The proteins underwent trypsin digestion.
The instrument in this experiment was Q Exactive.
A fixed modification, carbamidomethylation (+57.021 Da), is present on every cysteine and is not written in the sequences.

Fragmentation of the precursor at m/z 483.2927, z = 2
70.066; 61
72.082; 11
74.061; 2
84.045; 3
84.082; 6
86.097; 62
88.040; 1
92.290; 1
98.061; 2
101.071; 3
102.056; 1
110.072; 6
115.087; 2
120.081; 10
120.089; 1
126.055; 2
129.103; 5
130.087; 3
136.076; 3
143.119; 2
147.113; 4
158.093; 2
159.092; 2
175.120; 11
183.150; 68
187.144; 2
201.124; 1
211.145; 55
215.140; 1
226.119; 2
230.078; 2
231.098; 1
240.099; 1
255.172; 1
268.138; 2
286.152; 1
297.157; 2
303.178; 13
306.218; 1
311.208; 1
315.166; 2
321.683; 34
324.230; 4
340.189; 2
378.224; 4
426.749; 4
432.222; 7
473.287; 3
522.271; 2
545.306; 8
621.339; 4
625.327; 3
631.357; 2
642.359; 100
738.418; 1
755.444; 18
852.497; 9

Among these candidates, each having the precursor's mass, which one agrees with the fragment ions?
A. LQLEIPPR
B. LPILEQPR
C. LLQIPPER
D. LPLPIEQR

Answer: D
Matched b and y ions by option: 3 for A, 9 for B, 3 for C and 12 for D.

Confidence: 0.99
What each peak is: {"immonium P": 70.066, "immonium E-H2O": 84.045, "immonium L/I": 86.097, "immonium Q": 101.071, "immonium E": 102.056, "y1-NH3": 158.093, "y1": 175.120, "a2": 183.150, "b2": 211.145, "y2-NH3": 286.152, "y2": 303.178, "b3-H2O": 306.218, "y5++": 321.683, "b3": 324.230, "int(PIE)": 340.189, "y6++": 378.224, "y7++": 426.749, "y3": 432.222, "y4": 545.306, "y5-NH3": 625.327, "y5": 642.359, "y6-NH3": 738.418, "y6": 755.444, "y7": 852.497}